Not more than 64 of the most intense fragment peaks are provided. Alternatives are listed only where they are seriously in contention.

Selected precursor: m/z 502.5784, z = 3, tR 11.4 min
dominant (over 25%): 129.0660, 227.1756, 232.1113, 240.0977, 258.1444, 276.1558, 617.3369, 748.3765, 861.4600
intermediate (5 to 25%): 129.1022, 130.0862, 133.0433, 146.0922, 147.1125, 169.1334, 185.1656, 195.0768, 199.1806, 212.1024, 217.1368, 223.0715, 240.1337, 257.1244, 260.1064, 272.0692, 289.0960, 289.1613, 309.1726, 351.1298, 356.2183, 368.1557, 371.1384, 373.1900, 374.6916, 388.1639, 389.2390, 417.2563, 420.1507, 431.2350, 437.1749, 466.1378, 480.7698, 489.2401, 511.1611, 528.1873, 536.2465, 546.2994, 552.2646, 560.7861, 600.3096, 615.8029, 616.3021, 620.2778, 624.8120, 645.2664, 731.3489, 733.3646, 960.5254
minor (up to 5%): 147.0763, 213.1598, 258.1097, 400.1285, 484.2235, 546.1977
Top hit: EQQC(cam)VIMAENRK - confident, 99%
Modified residues: carbamidomethylation on C4 | Monoisotopic mass: 1504.7126 Da | Precursor mass error: +0.5 ppm | Explained intensity: 62% | Bonds covered: 9 of 11 | Measured neutral mass: 1504.713 Da
Labelled peaks: y1 at 147.1125, y3 at 417.2563, y4 at 546.2994, y5 at 617.3369, y5 2+ at 309.1726, y6 at 748.3765, y6 2+ at 374.6916, y7 at 861.4600, y7 2+ at 431.2350, y8 at 960.5254, y8 2+ at 480.7698, y9 2+ at 560.7861, y10 2+ at 624.8120, b2 at 258.1097, b4 at 546.1977, b5 at 645.2664, y1-H2O at 129.1022, y1-NH3 at 130.0862, y5-NH3 at 600.3096, y6-NH3 at 731.3489, y9-NH3 2+ at 552.2646, y10-H2O 2+ at 615.8029, y10-NH3 2+ at 616.3021, b2-H2O at 240.0977, b3-H2O at 368.1557, b4-H2O at 528.1873, internal-VI-CO at 185.1656, internal-VI at 213.1598, internal-C(cam)V-CO at 232.1113, internal-QQ at 257.1244, internal-C(cam)V at 260.1064, internal-QC(cam) at 289.0960, internal-C(cam)VI at 373.1900, internal-QC(cam)V at 388.1639, imm. C(cam) at 133.0433

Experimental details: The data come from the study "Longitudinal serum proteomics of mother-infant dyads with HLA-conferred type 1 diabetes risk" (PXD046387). The sample was obtained from Homo sapiens. Sample conditions: material: cord blood serum; clinical group: HLA-conferred type 1 diabetes risk; time: birth. Enzyme: trypsin. Fragment spectra were generated by HCD and measured on Q Exactive HF.